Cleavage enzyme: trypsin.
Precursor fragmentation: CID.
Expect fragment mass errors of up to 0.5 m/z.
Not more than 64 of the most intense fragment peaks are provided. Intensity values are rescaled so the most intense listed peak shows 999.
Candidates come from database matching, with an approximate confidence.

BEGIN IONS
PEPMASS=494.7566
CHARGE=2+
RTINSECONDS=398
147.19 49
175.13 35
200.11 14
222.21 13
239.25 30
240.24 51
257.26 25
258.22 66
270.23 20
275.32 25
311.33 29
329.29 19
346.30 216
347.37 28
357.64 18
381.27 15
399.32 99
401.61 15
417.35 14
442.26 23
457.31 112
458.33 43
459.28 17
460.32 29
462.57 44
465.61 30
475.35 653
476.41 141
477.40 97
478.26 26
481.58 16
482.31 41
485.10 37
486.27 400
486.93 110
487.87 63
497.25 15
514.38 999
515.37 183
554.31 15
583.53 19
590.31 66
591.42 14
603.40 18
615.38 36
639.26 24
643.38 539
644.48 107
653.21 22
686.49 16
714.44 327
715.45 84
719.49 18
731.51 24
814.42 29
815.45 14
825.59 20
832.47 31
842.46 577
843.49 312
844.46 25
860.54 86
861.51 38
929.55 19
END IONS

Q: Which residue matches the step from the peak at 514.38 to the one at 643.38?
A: The spacing of 129.00 matches glutamate (E), whose residue mass is 129.04.

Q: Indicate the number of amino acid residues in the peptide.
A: Its length is 8 residues.

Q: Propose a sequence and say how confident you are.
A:
1) RIEDEAQK	99%

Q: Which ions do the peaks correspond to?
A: b4 (514.38), y4 (475.35), b7 (842.46), b5 (643.38), b6 (714.44), b7 isotope (843.49), y3 (346.30), b4 isotope (515.37), y4 isotope (476.41), y4-H2O (457.31), b5 isotope (644.48), b3 (399.32), b6 isotope (715.45), y2-NH3 (258.22), y5 (590.31), y1 (147.19), a5 (615.38), y7 (832.47), y2 (275.32), y2-H2O (257.26), y5 isotope (591.42)

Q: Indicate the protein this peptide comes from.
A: MICOS complex subunit MIC60 (A0A8W8IMY3), residues 389 to 396 (shared; other genes: 4).

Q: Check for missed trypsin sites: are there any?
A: The peptide has 1, after R1.

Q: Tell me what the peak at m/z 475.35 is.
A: At m/z 475.35: y4, corresponding to the last 4 residues (EAQK), charge 1+.